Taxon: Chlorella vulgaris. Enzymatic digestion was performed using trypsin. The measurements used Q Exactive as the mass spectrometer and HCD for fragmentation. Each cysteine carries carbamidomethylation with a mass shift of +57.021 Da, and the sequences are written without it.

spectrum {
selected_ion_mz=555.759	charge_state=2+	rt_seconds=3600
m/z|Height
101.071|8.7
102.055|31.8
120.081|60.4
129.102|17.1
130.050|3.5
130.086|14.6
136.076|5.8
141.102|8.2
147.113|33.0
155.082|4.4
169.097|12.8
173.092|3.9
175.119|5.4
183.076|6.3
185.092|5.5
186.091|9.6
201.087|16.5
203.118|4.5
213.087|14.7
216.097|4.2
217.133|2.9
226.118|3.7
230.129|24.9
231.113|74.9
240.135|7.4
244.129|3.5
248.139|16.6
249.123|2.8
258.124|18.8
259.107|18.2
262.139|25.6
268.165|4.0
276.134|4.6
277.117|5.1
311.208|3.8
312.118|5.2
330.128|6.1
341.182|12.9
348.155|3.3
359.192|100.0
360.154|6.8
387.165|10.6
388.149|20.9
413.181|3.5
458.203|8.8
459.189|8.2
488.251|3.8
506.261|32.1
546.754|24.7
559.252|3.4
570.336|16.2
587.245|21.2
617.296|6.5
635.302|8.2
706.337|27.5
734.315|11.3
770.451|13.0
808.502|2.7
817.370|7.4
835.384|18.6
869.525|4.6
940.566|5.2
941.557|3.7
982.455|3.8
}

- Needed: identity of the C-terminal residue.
  Lysine (K)

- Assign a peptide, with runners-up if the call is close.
  QFEAEFPDK
Posterior probability: 99%

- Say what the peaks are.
    101.071 a1
  102.055 Imm-E
  120.081 Imm-F
  129.102 y1-H2O
  130.086 y1-NH3
  147.113 y1
  173.092 internal EA-CO
  183.076 internal EA-H2O
  185.092 internal PD-CO
  201.087 internal EA
  213.087 internal PD
  244.129 y2-H2O
  248.139 a2
  249.123 internal FE-CO
  258.124 b2-H2O
  259.107 b2-NH3
  262.139 y2
  276.134 b2
  277.117 internal FE
  312.118 internal EAE-H2O
  330.128 internal EAE
  341.182 y3-H2O
  348.155 internal FEA
  359.192 y3
  360.154 internal FPD
  387.165 b3-H2O
  388.149 b3-NH3
  458.203 b4-H2O
  459.189 b4-NH3
  488.251 y4-H2O
  506.261 y4
  546.754 precursor-H2O++
  587.245 b5-H2O
  617.296 y5-H2O
  635.302 y5
  706.337 y6
  734.315 b6-H2O
  817.370 y7-H2O
  835.384 y7
  982.455 y8
Likely also present: APAVSLPGAVAR [z=2] - b2 169.097, y1 175.119, b3 240.135, y6 570.336, y8 770.451, y9 869.525